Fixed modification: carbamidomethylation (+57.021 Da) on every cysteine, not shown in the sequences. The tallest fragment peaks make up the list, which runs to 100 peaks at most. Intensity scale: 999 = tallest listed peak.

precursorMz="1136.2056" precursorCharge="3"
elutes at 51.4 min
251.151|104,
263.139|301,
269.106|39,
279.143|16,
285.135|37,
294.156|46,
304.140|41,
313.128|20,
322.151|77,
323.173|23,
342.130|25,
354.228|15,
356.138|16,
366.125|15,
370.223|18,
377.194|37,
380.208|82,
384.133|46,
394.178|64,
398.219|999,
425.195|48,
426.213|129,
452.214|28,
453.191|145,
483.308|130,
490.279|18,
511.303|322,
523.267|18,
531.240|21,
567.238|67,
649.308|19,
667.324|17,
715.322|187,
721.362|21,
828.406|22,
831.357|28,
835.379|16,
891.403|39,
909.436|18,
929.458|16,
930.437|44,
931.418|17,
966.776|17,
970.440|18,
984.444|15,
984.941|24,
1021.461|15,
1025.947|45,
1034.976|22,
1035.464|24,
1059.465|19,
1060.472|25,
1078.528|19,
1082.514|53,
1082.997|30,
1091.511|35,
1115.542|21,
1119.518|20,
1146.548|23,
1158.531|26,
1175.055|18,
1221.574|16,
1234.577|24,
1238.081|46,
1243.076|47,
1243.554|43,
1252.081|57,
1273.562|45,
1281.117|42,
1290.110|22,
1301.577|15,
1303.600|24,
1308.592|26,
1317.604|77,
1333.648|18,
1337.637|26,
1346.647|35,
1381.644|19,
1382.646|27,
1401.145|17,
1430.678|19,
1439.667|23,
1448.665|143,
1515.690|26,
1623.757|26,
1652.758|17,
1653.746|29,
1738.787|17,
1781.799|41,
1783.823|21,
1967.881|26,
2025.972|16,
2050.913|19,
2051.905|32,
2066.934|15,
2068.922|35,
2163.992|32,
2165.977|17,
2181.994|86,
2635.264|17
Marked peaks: 263.139 = y(2) +PF, 394.178 = y(3) +M, 531.240 = y(4) +H, 715.322 = y(6) +PS, 828.406 = y(7) +I, 929.458 = y(8) +T, 1115.542 = y(9) +W, 1381.644 = y(11) +HE, 1623.757 = y(13) +LE, 1738.787 = y(14) +D, 1448.665 = y(24) 2+, 398.219 = b(3) +IFH, 511.303 = b(4) +L, 2025.972 = b(17), 1146.548 = b(19) 2+ +HE, 1290.110 = b(21) 2+ +WT, 1346.647 = b(22) 2+ +I, 1439.667 = y(24)-H2O 2+, 380.208 = b(3)-H2O, 1281.117 = b(21)-H2O 2+, 1337.637 = b(22)-H2O 2+, 370.223 = a(3), 483.308 = a(4), 251.151 = HL internal, 269.106 = HM internal, 285.135 = FH internal, 304.140 = PSH-H2O internal, 322.151 = PSH internal, 323.173 = PPQ internal, 356.138 = SHM internal, 452.214 = PPQE internal, 453.191 = HEW internal, 567.238 = PPQED internal, 1382.646 = y(11) iso1
Putative peptide: IFHLPPQEDTYVEVDLEHEWTIPSHMPF
Conf.: very likely, 90%
Mods: none | Chemical formula: C159H224N36O46S | Calculated monoisotopic mass: 3405.6016 Da | Explained intensity: 62% | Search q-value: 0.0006 | Protein's organism: Homo sapiens

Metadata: The sample under study is from Homo sapiens. The study asks which herpes simplex virus 1 proteins bind the host enzyme CAD, which HSV-1 activates to drive pyrimidine synthesis and RelA deamidation. HEK293T cells expressing Flag-tagged CAD were infected with HSV-1, and CAD complexes were pulled down with anti-Flag beads (IgG beads as control) for LC-MS/MS identification of interacting proteins. Digestion: trypsin. Instrument used: Q Exactive. Fragmentation used: HCD.